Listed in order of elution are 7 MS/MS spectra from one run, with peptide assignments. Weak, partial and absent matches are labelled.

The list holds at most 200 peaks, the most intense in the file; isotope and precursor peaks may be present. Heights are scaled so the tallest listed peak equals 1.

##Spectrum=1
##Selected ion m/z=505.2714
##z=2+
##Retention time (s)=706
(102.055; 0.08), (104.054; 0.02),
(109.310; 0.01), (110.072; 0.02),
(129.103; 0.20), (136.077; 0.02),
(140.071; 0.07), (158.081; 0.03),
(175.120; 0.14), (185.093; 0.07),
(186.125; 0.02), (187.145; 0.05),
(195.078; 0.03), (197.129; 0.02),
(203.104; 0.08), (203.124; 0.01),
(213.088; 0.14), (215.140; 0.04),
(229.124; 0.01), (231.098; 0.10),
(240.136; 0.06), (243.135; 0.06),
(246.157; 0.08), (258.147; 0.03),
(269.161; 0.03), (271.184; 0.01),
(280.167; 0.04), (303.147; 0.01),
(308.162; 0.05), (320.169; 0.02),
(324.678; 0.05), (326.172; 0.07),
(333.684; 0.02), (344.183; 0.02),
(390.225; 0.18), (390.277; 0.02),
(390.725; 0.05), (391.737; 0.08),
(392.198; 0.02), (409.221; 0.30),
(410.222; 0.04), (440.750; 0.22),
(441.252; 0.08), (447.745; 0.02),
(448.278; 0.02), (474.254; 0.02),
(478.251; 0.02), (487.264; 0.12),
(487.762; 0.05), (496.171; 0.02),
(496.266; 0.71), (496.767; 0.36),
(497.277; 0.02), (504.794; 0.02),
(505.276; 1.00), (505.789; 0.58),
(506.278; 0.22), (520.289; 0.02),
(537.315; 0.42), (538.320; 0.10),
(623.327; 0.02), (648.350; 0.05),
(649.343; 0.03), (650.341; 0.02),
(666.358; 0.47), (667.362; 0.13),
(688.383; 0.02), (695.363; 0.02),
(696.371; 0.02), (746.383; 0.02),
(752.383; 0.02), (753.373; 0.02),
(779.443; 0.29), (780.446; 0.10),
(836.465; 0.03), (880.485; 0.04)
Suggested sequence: ETLEKYAR [secure]
Calculated mass: 1008.5240 Da
Stretches of unproven order: none
Annotation: a1 = 102.055 | imm. Y = 136.077 | y1 = 175.120 | int(TL-CO) = 187.145 | int(TL-H2O) = 197.129 | a2 = 203.104 | b2-H2O = 213.088 | int(TL) = 215.140 | b2 = 231.098 | int(EK-H2O) = 240.136 | int(LE) = 243.135 | y2 = 246.157 | int(EK) = 258.147 | y4++ = 269.161 | y5-H2O++ = 324.678 | b3-H2O = 326.172 | y5++ = 333.684 | b3 = 344.183 | y6++ = 390.225 | y6++ isotope = 390.725 | y3-NH3 = 392.198 | y3 = 409.221 | y3 isotope = 410.222 | y7++ = 440.750 | y7++ isotope = 441.252 | precursor-H2O++ = 496.266 | precursor-H2O++ isotope = 496.767 | y4-NH3 = 520.289 | y4 = 537.315 | y4 isotope = 538.320 | y5-H2O = 648.350 | y5 = 666.358 | y5 isotope = 667.362 | y6 = 779.443 | y6 isotope = 780.446 | y7 = 880.485

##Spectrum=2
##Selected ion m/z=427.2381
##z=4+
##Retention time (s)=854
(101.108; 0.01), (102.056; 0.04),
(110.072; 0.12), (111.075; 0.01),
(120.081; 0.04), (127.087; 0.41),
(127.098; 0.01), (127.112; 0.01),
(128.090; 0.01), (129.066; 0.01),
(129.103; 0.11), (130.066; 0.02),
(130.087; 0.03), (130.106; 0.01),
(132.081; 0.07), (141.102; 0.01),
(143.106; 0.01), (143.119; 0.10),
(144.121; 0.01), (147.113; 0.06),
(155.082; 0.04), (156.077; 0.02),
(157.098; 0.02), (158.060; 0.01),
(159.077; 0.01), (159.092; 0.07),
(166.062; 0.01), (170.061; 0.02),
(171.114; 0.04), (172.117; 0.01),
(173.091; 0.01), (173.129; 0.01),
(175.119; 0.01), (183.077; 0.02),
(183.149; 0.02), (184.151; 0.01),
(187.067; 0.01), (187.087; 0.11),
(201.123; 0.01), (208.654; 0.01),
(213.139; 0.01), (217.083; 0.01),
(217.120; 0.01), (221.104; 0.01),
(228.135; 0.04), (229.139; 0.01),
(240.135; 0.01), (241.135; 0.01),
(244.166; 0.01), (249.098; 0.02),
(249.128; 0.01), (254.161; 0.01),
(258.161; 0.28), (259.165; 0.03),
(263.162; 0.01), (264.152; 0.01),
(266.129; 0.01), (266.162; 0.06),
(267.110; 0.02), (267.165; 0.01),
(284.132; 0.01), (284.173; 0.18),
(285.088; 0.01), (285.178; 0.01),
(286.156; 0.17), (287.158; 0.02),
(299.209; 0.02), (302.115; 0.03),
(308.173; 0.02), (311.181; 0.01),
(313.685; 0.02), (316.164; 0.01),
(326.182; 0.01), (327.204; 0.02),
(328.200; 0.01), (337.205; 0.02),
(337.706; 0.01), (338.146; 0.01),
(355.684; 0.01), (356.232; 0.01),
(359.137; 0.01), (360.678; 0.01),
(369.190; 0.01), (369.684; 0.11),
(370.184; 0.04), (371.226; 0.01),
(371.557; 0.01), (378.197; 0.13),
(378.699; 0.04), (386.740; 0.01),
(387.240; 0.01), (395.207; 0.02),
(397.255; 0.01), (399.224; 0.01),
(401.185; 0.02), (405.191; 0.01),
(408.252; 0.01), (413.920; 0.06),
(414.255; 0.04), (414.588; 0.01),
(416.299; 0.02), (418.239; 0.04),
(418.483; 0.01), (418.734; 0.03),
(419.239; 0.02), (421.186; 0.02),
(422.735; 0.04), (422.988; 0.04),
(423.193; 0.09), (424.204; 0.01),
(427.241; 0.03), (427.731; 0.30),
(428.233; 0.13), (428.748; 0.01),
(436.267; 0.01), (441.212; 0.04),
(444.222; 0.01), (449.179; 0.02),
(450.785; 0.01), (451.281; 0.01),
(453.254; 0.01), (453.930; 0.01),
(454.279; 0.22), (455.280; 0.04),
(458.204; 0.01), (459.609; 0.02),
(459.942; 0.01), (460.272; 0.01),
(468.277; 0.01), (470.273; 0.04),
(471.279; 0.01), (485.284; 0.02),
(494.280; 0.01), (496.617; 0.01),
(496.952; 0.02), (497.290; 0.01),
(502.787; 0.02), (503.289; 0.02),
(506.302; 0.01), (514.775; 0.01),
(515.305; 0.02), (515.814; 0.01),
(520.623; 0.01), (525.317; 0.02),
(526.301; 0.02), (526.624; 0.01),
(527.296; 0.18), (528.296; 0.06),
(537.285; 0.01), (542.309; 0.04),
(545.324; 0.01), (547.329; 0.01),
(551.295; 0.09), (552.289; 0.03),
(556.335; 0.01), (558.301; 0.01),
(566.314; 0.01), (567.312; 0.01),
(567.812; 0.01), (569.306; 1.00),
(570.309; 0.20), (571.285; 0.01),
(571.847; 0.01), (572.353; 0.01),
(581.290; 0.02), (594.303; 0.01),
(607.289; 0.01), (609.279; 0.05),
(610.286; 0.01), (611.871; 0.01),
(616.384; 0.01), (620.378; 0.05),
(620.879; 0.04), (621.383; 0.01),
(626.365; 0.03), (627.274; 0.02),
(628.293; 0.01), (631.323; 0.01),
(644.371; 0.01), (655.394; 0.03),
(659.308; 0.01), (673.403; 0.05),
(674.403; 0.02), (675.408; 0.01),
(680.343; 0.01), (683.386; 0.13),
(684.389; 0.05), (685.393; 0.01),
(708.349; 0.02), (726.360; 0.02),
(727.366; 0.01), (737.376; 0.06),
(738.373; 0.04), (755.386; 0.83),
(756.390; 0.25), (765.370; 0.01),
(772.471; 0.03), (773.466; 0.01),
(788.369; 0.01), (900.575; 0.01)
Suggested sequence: EAEHPIEKVGAELRK [secure]
Calculated mass: 1704.9159 Da
Stretches of unproven order: A2-E3, A11-E12, L13-R14
Annotation: imm. K = 101.108 | a1 = 102.056 | imm. H = 110.072 | imm. H isotope = 111.075 | y1-H2O = 129.103 | y1-NH3 = 130.087 | y1-H2O isotope = 130.106 | y1 = 147.113 | a2 = 173.091 | b2-H2O = 183.077 | y3++ = 208.654 | y7+++ = 258.161 | y6-H2O++ = 328.200 | y6++ = 337.205 | y6++ isotope = 337.706 | y7++ = 386.740 | y7++ isotope = 387.240 | y11+++ = 413.920 | y11+++ isotope = 414.255 | y11+++ 2nd isotope = 414.588 | y3 = 416.299 | precursor-H2O++++ = 422.735 | precursor-H2O++++ isotope = 422.988 | precursor++++ = 427.241 | b4-H2O = 449.179 | y8++ = 450.785 | y12+++ = 459.609 | y12+++ isotope = 459.942 | y9-H2O++ = 506.302 | y9++ = 515.305 | y14+++ = 526.301 | y10++ = 571.847 | y10++ isotope = 572.353 | y5 = 616.384 | y11++ = 620.378 | y11++ isotope = 620.879 | y11++ 2nd isotope = 621.383 | y6-H2O = 655.394 | y6 = 673.403 | y6 isotope = 674.403 | y6 2nd isotope = 675.408 | y7 = 772.471 | y8 = 900.575

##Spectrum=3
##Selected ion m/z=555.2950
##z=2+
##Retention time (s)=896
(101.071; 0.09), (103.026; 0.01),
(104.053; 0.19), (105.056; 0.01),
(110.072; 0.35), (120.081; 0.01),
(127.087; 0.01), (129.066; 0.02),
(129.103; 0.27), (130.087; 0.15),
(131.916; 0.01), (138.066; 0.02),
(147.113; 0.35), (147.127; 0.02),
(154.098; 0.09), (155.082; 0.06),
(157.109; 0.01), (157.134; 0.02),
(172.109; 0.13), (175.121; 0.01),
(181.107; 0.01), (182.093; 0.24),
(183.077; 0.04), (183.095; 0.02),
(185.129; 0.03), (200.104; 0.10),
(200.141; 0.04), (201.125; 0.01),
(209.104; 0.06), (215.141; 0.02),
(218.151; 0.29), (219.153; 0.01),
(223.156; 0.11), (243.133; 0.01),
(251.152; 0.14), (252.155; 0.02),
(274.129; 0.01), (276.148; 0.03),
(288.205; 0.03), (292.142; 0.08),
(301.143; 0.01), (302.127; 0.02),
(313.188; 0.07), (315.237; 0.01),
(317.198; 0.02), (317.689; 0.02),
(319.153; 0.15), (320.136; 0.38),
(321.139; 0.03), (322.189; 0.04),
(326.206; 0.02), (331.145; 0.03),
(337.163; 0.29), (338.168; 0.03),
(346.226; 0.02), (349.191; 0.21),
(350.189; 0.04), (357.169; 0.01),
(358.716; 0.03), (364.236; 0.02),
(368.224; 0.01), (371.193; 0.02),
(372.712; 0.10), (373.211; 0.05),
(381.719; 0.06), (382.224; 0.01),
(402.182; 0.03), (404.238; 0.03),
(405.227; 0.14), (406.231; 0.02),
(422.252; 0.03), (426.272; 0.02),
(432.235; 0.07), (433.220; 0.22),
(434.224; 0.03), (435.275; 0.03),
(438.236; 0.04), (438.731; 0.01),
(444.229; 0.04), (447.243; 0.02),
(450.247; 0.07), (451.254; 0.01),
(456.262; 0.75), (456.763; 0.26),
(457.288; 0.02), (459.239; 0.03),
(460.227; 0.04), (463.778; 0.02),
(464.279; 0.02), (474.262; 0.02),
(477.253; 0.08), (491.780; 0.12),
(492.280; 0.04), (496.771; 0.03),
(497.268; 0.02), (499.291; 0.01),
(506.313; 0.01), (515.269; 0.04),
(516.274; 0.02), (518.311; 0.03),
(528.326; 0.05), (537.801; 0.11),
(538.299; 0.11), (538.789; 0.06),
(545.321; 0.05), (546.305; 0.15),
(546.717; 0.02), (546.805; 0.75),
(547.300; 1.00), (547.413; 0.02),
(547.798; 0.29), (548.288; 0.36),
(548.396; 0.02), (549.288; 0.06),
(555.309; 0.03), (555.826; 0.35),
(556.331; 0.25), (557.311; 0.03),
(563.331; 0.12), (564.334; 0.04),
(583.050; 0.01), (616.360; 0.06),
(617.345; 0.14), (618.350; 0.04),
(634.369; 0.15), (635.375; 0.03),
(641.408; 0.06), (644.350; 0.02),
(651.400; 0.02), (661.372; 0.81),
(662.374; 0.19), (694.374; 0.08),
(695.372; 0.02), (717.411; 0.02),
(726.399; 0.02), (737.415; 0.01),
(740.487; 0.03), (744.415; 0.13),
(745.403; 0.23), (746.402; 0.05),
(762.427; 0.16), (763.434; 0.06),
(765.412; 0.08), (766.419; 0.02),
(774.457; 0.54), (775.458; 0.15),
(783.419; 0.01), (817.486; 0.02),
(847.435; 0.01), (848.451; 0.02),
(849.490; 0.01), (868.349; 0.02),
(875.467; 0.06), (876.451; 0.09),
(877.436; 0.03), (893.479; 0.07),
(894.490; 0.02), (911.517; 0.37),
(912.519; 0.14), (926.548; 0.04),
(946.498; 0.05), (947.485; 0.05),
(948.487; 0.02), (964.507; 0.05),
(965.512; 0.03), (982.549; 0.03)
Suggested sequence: [Gln->pyro-Glu]-QAH[Oxidation]ILAQMAK [uncertain]; or [Gln->pyro-Glu]-QAHILAQM[Oxidation]AK [uncertain]
These differ only in where the modification sits.
Annotation for the first candidate: imm. Q = 101.071 | imm. M = 104.053 | imm. M isotope = 105.056 | imm. H = 110.072 | y1-H2O = 129.103 | y1-NH3 = 130.087 | y1 = 147.113 | a2 = 155.082 | b2 = 183.077 | y2-H2O = 200.141 | y2-NH3 = 201.125 | y2 = 218.151 | y2 isotope = 219.153 | int(LAQ) = 313.188 | int(AQM) = 331.145 | y3 = 349.191 | int(AQMA) = 402.182 | int(ILAQ) = 426.272 | int(LAQM) = 444.229 | y4-H2O = 459.239 | y4-NH3 = 460.227 | y4 = 477.253 | y5 = 548.288 | y5 isotope = 549.288 | y6-NH3 = 644.350 | y6 = 661.372 | y6 isotope = 662.374 | y7 = 774.457 | y7 isotope = 775.458

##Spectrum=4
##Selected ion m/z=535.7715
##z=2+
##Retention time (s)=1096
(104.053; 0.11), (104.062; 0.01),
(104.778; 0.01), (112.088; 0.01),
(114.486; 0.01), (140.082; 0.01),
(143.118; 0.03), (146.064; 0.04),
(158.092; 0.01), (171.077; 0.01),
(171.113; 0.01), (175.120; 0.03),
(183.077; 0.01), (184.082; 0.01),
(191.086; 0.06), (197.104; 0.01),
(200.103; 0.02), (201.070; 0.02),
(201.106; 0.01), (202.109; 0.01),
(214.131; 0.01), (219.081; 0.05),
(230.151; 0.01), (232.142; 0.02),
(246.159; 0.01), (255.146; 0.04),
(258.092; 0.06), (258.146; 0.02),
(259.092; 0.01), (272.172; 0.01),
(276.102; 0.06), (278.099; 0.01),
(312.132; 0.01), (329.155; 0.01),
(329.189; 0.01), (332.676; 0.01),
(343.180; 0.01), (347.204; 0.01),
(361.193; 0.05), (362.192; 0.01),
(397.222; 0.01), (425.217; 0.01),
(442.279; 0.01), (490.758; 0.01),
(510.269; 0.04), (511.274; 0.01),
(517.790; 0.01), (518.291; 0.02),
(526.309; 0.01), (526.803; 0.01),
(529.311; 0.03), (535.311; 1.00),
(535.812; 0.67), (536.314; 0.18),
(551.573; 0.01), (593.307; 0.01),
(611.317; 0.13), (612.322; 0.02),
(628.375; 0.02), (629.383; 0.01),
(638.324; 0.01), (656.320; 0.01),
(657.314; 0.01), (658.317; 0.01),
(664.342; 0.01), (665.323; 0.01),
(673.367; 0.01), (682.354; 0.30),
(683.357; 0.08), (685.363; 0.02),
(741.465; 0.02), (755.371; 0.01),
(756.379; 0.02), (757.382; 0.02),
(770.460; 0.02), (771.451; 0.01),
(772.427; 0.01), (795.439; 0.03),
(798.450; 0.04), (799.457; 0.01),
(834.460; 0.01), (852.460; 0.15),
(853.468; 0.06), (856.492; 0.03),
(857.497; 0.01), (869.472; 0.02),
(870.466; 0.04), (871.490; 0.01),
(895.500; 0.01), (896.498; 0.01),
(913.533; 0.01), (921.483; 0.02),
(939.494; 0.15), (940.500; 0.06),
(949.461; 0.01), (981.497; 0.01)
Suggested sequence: MSGIATYTAR [secure]
Calculated mass: 1069.5226 Da
Stretches of unproven order: none
Annotation: imm. M = 104.053 | imm. R-NH3 = 112.088 | int(GI-CO) = 143.118 | y1-NH3 = 158.092 | int(GI) = 171.113 | y1 = 175.120 | a2 = 191.086 | b2-H2O = 201.070 | b2 = 219.081 | y2 = 246.159 | b3-H2O = 258.092 | int(SGI) = 258.146 | b3 = 276.102 | y6-H2O++ = 332.676 | y3 = 347.204 | y4 = 510.269 | y4 isotope = 511.274 | y5-H2O = 593.307 | y5 = 611.317 | y5 isotope = 612.322 | y6-H2O = 664.342 | y6-NH3 = 665.323 | y6 = 682.354 | y6 isotope = 683.357 | y7 = 795.439 | y8 = 852.460 | y8 isotope = 853.468 | y9-H2O = 921.483 | y9 = 939.494 | y9 isotope = 940.500
Probable second peptide in the scan: GRDLVSGLPR, 2+, precursor 535.31. Ions: b2 = 214.131 | y2 = 272.172 | y4 = 442.279 | y5 = 529.311 | b7 = 685.363 | y7 = 741.465 | b8 = 798.450 | y8 = 856.492 | b9 = 895.500

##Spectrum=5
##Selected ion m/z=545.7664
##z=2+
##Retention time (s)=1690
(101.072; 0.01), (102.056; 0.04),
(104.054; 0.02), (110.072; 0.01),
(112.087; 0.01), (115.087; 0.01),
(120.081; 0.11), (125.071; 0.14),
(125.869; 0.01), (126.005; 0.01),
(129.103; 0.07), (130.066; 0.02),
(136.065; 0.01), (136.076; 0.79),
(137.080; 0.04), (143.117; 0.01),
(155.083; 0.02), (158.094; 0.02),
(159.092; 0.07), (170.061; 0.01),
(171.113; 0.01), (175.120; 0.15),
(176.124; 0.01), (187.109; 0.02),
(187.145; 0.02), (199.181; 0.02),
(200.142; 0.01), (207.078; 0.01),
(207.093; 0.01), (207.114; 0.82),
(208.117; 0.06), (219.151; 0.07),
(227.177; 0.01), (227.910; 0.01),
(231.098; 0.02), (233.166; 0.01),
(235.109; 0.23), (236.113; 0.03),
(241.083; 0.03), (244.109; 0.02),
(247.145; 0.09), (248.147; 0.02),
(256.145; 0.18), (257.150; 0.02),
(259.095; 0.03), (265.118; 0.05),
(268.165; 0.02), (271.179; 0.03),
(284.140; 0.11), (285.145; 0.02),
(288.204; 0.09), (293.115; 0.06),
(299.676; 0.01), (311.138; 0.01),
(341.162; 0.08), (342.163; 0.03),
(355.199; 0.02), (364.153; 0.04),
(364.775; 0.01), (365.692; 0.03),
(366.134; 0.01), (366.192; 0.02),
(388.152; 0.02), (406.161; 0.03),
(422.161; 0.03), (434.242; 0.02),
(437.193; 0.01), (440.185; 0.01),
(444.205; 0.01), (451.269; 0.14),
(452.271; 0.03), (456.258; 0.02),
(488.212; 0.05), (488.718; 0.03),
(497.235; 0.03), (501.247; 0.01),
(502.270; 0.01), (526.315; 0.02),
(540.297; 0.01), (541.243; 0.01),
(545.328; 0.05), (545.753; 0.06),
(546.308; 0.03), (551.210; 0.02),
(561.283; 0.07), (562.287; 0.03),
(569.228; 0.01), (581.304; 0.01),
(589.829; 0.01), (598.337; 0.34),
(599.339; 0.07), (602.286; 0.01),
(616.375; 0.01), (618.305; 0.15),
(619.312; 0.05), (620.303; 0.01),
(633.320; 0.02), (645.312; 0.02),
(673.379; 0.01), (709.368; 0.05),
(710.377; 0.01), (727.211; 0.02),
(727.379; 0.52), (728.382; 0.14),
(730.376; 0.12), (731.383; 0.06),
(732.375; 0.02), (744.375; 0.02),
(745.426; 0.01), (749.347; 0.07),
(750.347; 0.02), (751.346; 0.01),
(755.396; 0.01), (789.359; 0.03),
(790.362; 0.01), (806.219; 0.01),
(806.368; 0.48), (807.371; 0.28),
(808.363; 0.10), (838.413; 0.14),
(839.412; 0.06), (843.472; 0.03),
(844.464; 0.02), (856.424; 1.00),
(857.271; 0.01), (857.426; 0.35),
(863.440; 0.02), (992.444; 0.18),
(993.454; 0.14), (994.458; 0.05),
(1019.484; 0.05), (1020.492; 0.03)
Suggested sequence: AYEEFYLR [secure]
Calculated mass: 1089.5131 Da
Stretches of unproven order: none
Annotation: imm. E = 102.056 | imm. R-NH3 = 112.087 | imm. F = 120.081 | imm. Y = 136.076 | imm. Y isotope = 137.080 | y1-NH3 = 158.094 | y1 = 175.120 | y1 isotope = 176.124 | a2 = 207.114 | a2 isotope = 208.117 | int(EE-CO) = 231.098 | b2 = 235.109 | b2 isotope = 236.113 | int(EE-H2O) = 241.083 | int(EE) = 259.095 | int(YE-CO) = 265.118 | y2-NH3 = 271.179 | y2 = 288.204 | int(YE) = 293.115 | y4++ = 299.676 | int(FY) = 311.138 | b3 = 364.153 | int(EEF-H2O) = 388.152 | int(EEF) = 406.161 | int(YEE) = 422.161 | y3-NH3 = 434.242 | int(EFY) = 440.185 | y3 = 451.269 | y3 isotope = 452.271 | y7-H2O++ = 501.247 | int(YEEF) = 569.228 | y4 = 598.337 | y4 isotope = 599.339 | y5-H2O = 709.368 | y5-H2O isotope = 710.377 | y5 = 727.379 | y5 isotope = 728.382 | y6-H2O = 838.413 | y6-H2O isotope = 839.412 | y6 = 856.424 | y6 isotope = 857.426 | y7 = 1019.484 | y7 isotope = 1020.492

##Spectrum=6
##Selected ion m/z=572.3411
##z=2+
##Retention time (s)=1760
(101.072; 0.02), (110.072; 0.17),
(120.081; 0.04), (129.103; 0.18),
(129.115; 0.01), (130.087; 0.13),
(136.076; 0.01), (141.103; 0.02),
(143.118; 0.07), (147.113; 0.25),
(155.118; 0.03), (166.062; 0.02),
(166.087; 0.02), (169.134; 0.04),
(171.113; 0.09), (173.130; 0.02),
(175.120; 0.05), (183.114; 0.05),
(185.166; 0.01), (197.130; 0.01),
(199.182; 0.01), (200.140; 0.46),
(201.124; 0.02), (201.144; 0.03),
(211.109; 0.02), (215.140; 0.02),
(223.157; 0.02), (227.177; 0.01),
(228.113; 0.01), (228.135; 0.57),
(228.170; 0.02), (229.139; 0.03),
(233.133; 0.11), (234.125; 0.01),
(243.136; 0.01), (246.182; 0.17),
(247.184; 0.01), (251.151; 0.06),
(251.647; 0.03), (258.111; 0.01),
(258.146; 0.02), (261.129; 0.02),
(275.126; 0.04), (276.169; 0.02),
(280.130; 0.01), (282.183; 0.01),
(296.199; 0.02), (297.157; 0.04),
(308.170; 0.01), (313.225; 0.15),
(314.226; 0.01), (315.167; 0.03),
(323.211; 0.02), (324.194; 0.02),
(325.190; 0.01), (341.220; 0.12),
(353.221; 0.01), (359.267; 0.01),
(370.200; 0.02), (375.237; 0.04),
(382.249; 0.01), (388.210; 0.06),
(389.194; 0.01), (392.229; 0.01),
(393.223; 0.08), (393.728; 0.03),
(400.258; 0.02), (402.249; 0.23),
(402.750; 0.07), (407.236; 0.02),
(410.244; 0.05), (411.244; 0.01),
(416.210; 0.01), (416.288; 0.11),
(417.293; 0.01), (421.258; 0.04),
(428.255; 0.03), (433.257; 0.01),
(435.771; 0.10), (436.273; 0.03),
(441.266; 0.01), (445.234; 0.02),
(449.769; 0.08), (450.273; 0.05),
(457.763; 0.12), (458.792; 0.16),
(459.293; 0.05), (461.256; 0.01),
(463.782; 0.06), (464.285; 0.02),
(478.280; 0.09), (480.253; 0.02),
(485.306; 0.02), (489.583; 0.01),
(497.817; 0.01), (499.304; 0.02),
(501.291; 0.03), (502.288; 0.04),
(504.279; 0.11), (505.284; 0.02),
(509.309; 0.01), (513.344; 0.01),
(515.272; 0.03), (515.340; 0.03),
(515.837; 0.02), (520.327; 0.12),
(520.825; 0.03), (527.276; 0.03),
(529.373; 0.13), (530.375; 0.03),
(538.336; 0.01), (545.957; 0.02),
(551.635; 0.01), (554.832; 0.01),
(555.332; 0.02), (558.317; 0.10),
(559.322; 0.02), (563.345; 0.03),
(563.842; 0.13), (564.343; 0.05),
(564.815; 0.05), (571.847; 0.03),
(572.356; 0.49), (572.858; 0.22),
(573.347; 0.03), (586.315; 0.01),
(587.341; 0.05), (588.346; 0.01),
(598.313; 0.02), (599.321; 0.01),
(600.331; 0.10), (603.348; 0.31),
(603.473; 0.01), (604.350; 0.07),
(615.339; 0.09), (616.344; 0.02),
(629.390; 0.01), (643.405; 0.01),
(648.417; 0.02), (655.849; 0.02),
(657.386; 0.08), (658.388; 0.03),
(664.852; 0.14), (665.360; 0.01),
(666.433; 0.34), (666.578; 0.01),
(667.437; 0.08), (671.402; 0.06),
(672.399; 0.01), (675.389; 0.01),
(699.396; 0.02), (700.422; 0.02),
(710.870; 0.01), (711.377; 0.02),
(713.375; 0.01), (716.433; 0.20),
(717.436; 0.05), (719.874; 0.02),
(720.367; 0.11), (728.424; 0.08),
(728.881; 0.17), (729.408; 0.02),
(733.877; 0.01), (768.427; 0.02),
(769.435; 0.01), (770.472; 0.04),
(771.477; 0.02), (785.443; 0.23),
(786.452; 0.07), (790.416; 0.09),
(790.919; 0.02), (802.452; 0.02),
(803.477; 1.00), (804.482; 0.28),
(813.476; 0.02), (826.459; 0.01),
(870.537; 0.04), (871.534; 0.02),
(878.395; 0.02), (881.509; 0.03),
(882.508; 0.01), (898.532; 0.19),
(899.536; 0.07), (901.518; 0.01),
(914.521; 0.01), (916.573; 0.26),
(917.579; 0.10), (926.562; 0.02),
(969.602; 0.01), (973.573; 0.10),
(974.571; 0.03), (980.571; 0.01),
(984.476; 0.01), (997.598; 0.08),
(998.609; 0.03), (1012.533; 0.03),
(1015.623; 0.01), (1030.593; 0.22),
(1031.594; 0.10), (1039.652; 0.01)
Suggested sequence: LGGLSIVEVTR [secure]
Calculated mass: 1142.6659 Da
Stretches of unproven order: none
Annotation: imm. R = 129.115 | a2 = 143.118 | b2 = 171.113 | int(LS-CO) = 173.130 | y1 = 175.120 | int(LS-H2O) = 183.114 | a3 = 200.140 | int(LS) = 201.124 | a3 isotope = 201.144 | b3 = 228.135 | b3 isotope = 229.139 | int(GLS) = 258.146 | y2 = 276.169 | a4 = 313.225 | a4 isotope = 314.226 | int(GGLS) = 315.167 | b4-H2O = 323.211 | b4 = 341.220 | y3 = 375.237 | a5 = 400.258 | b5-H2O = 410.244 | b5-H2O isotope = 411.244 | b5 = 428.255 | y8-H2O++ = 449.769 | y8-H2O++ isotope = 450.273 | y9-H2O++ = 478.280 | y4 = 504.279 | y4 isotope = 505.284 | y5 = 603.348 | y5 isotope = 604.350 | y6 = 716.433 | y6 isotope = 717.436 | y8-H2O = 898.532 | y8-H2O isotope = 899.536 | y9 = 973.573 | y9 isotope = 974.571 | y10 = 1030.593 | y10 isotope = 1031.594

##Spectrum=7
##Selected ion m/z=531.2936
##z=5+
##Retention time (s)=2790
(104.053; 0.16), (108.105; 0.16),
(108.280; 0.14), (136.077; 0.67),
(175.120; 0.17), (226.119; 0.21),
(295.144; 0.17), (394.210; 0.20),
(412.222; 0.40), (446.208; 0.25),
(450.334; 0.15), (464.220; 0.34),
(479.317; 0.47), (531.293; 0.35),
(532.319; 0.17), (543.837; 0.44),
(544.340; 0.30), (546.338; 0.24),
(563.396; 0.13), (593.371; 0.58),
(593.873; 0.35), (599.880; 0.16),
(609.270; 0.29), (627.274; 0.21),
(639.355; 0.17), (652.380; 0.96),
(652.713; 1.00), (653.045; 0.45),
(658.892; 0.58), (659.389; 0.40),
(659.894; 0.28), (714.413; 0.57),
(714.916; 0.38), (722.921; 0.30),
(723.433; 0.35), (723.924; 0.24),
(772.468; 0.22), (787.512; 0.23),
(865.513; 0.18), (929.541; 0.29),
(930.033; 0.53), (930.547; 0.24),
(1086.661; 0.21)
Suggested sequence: TGSAFYAPGASVVQMVEAVLKDKKR [secure]
Calculated mass: 2651.4105 Da
Stretches of unproven order: T1-F5, G9-A10, S11-V12, A18-V19, L20-K21, D22-K24
Annotation: imm. M = 104.053 | imm. Y = 136.077 | y1 = 175.120 | int(APG) = 226.119 | int(PGASV) = 412.222 | b5-H2O = 446.208 | b5 = 464.220 | y8++ = 479.317 | precursor^5 = 531.293 | y9++ = 543.837 | y9++ isotope = 544.340 | y4 = 546.338 | y10++ = 593.371 | y10++ isotope = 593.873 | b6-H2O = 609.270 | b6 = 627.274 | y18+++ = 652.380 | y18+++ isotope = 652.713 | y18+++ 2nd isotope = 653.045 | y11++ = 658.892 | y11++ isotope = 659.389 | y11++ 2nd isotope = 659.894 | y12-NH3++ = 714.413 | y12-NH3++ isotope = 714.916 | y12++ = 722.921 | y13++ = 772.468 | y6 = 787.512 | y15++ = 865.513 | y17++ = 929.541 | y9 = 1086.661

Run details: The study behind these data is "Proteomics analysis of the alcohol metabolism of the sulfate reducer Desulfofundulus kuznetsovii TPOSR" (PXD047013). Sample organism: Desulfofundulus sp. TPOSR. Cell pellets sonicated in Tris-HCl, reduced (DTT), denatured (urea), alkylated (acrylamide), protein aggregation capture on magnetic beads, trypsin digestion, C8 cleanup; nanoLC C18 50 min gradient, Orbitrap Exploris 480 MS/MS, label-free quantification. Sample details: strain: TPOSR (DSM 110707); genome: GCF_011393055.1; material: cells; treatment: lactate (20 mM) as electron donor; time: mid-exponential phase. The enzyme used for digestion was trypsin. Fragment spectra were generated by HCD and measured on Orbitrap Exploris 480.